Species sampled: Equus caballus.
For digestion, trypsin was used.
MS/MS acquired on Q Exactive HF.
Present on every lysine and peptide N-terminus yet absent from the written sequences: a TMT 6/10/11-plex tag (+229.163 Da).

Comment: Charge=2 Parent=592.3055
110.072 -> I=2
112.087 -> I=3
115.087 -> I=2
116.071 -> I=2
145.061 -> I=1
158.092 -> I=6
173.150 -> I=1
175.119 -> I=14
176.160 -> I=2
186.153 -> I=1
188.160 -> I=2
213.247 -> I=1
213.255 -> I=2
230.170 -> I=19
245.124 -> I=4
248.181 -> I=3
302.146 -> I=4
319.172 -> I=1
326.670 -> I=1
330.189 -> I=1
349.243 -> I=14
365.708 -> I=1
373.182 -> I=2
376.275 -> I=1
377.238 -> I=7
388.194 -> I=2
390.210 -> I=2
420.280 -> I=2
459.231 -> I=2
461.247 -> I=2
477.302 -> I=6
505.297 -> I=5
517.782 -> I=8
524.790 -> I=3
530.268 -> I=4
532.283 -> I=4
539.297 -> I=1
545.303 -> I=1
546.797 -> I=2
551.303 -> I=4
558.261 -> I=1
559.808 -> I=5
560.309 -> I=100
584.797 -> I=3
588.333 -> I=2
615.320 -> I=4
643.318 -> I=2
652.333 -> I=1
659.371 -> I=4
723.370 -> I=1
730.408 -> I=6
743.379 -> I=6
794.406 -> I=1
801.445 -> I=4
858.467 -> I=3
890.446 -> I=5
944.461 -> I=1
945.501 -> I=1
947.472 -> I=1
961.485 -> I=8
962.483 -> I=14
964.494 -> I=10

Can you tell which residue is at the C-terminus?
It is arginine (R).

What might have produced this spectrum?
FQM(+15.99)AAAGSR (confidence 0.99)

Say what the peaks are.
precursor-CH4SO++ (560.309); intact tag (230.170); y1 (175.119); a1 (349.243); b1 (377.238); y1-NH3 (158.092); a2 (477.302); b5-CH4SO (730.408); y8-CH4SO (743.379); b2 (505.297); y2-NH3 (245.124); b4-CH4SO (659.371); y6 (532.283); y3-NH3 (302.146); b6-CH4SO (801.445); y7-CH4SO (615.320); Imm-R-NH3 (112.087); b7-CH4SO (858.467); b3-CH4SO (588.333); y5 (461.247); y4-NH3 (373.182); y4 (390.210); b4 (723.370); y3 (319.172); b3 (652.333); b5 (794.406); b8-CH4SO (945.501)